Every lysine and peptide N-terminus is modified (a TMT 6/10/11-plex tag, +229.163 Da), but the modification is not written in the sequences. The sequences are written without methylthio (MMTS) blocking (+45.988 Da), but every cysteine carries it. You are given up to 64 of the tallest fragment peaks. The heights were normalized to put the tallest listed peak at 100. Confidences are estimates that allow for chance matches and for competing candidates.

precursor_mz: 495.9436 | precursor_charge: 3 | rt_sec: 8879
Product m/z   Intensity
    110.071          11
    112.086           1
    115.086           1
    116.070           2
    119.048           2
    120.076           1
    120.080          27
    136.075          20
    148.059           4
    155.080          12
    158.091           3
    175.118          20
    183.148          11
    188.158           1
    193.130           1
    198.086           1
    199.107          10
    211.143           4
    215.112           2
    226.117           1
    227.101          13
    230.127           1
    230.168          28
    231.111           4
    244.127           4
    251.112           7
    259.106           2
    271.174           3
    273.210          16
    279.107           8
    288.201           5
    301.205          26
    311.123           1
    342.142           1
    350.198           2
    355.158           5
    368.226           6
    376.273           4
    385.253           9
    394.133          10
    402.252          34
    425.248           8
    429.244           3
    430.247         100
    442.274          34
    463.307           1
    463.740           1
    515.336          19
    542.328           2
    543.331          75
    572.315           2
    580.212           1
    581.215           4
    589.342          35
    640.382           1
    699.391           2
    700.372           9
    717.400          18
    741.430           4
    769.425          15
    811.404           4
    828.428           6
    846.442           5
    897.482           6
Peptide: AEIPEQFGPIR [very high]
Modified residues: only the fixed ones; Calculated mass: 1484.8190 Da; Intensity explained: 84%; Bonds covered: 10 of 10
Peaks accounted for: 430.247 -> b2, 543.331 -> b3, 589.342 -> y5, 442.274 -> y4, 402.252 -> a2, 230.168 -> intact tag, 120.080 -> F immonium, 301.205 -> b1, 175.118 -> y1, 515.336 -> a3, 717.400 -> y6, 273.210 -> a1, 769.425 -> b5, 227.101 -> internal PE, 155.080 -> internal GP, 183.148 -> internal IP-CO, 199.107 -> internal PE-CO, 700.372 -> y6-NH3, 385.253 -> y3, 425.248 -> y4-NH3, 828.428 -> y7-H2O, 368.226 -> y3-NH3, 897.482 -> b6, 846.442 -> y7, 355.158 -> internal PEQ, 288.201 -> y2, 211.143 -> internal IP, 741.430 -> a5, 271.174 -> y2-NH3, 158.091 -> y1-NH3, 572.315 -> y5-NH3, 112.086 -> R-NH3 immonium, 463.740 -> y8-NH3²⁺, 193.130 -> y3²⁺, 640.382 -> b4

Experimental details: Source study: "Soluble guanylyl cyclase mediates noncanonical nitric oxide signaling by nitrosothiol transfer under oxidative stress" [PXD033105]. Species in the dataset: Mus musculus and Rattus norvegicus. Cleavage enzyme: trypsin. The data come from Q Exactive HF.